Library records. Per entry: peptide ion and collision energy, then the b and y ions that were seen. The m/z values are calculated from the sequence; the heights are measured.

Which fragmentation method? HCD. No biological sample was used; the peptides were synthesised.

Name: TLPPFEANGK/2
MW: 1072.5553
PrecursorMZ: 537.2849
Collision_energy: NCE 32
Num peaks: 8
215.139 5 b(2)
381.693 16 y(7)++
389.214 2 y(4)
430.219 100 y(8)++
518.257 2 y(5)
665.325 4 y(6)
762.378 17 y(7)
859.431 20 y(8)

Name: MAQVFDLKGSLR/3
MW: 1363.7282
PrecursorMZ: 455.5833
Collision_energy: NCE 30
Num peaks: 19
175.119 13 y(1)
203.085 23 b(2)
280.679 15 y(5)++
288.203 2 y(2)
331.143 15 b(3)
337.221 40 y(6)++
375.235 4 y(3)
394.735 15 y(7)++
430.212 2 b(4)
432.257 100 y(4)
468.269 50 y(8)++
517.803 52 y(9)++
560.352 52 y(5)
581.833 21 y(10)++
617.351 52 y(11)++
673.436 36 y(6)
788.462 45 y(7)
935.531 81 y(8)
1034.599 31 y(9)

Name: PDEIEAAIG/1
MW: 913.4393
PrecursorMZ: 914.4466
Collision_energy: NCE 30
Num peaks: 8
189.123 1 y(2)
213.087 20 b(2)
342.130 100 b(3)
455.214 45 b(4)
584.256 30 b(5)
655.293 36 b(6)
726.330 40 b(7)
839.415 2 b(8)

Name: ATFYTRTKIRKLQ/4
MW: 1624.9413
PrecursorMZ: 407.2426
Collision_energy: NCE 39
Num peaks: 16
147.076 28 y(1)
173.092 13 b(2)
260.160 3 y(2)
381.916 2 y(9)+++
388.255 5 y(3)
421.214 6 b(7)++
436.270 4 y(10)+++
485.293 3 y(11)+++
521.846 5 y(8)++
544.357 7 y(4)
572.370 51 y(9)++
653.901 100 y(10)++
657.441 10 y(5)
727.436 22 y(11)++
785.536 5 y(6)
886.583 13 y(7)

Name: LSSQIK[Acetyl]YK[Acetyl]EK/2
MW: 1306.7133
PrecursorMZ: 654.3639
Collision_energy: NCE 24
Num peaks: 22
147.113 12 y(1)
201.123 26 b(2)
276.155 13 y(2)
288.155 2 b(3)
390.219 1 y(5)++
416.214 27 b(4)
446.261 26 y(3)
446.761 8 y(6)++
510.790 15 y(7)++
529.298 18 b(5)
554.306 73 y(8)++
597.822 22 y(9)++
609.324 66 y(4)
699.404 12 b(6)
779.430 100 y(5)
862.467 4 b(7)
892.514 61 y(6)
1020.572 14 y(7)
1032.572 4 b(8)
1107.604 32 y(8)
1161.615 4 b(9)
1194.636 16 y(9)

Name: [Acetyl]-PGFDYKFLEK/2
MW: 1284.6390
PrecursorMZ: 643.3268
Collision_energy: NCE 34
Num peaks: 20
147.113 46 y(1)
197.092 100 b(2)
276.155 25 y(2)
344.160 25 b(3)
389.239 19 y(3)
414.237 5 y(6)++
459.187 46 b(4)
471.750 3 y(7)++
536.308 44 y(4)
545.284 18 y(8)++
622.251 6 b(5)
664.403 21 y(5)
750.346 3 b(6)
827.466 37 y(6)
897.414 23 b(7)
942.493 64 y(7)
1010.498 11 b(8)
1089.562 14 y(8)
1139.541 4 b(9)
1146.583 62 y(9)

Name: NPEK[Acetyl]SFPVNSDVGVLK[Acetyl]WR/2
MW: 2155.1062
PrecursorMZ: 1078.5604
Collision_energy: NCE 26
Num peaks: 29
175.119 3 y(1)
212.103 6 b(2)
341.146 6 b(3)
361.198 7 y(2)
511.251 20 b(4)
531.304 7 y(3)
598.283 15 b(5)
644.388 10 y(4)
706.388 4 y(12)++
743.456 2 y(5)
745.352 12 b(6)
779.922 5 y(13)++
800.478 12 y(6)
899.546 7 y(7)
908.491 3 y(15)++
941.473 3 b(8)
1014.573 4 y(8)
1021.539 16 y(17)++
1055.516 1 b(9)
1101.605 8 y(9)
1215.648 14 y(10)
1257.575 1 b(11)
1314.716 2 y(11)
1356.643 1 b(12)
1411.769 100 y(12)
1558.838 16 y(13)
1645.870 21 y(14)
1795.922 2 b(16)
1815.975 4 y(15)

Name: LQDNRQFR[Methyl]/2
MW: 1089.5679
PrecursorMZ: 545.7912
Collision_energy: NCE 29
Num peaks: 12
189.135 14 y(1)
242.150 8 b(2)
336.203 3 y(2)
357.177 1 b(3)
367.706 100 y(5)++
425.220 13 y(6)++
464.262 4 y(3)
489.249 4 y(7)++
627.321 2 b(5)
755.379 2 b(6)
849.433 3 y(6)
902.448 10 b(7)

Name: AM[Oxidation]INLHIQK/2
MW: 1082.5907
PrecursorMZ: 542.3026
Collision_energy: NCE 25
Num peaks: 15
147.113 75 y(1)
219.080 71 b(2)
275.171 33 y(2)
332.164 20 b(3)
388.255 20 y(3)
433.266 18 y(7)++
506.784 29 y(8)++
525.314 44 y(4)
559.291 22 b(5)
638.398 26 y(5)
696.350 17 b(6)
752.441 61 y(6)
809.434 37 b(7)
865.525 100 y(7)
937.492 35 b(8)

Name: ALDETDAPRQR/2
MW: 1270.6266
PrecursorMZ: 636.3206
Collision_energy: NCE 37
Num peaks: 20
175.119 12 y(1)
185.128 12 b(2)
300.155 11 b(3)
303.178 5 y(2)
314.188 100 y(5)++
371.701 3 y(6)++
422.225 12 y(7)++
429.198 2 b(4)
486.746 30 y(8)++
544.260 7 y(9)++
556.331 5 y(4)
600.802 5 y(10)++
627.369 10 y(5)
645.273 2 b(6)
742.395 2 y(6)
843.443 3 y(7)
969.464 2 b(9)
972.486 2 y(8)
1087.513 3 y(9)
1097.522 2 b(10)

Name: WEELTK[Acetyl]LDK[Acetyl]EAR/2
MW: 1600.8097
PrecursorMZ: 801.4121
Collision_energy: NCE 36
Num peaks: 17
175.119 27 y(1)
246.156 41 y(2)
316.129 65 b(2)
375.199 17 y(3)
445.172 38 b(3)
472.264 3 y(7)++
522.788 3 y(8)++
529.264 2 b(8)++
545.304 92 y(4)
558.256 4 b(4)
660.331 64 y(5)
773.415 80 y(6)
943.521 61 y(7)
1044.568 100 y(8)
1157.652 43 y(9)
1286.695 49 y(10)
1415.738 17 y(11)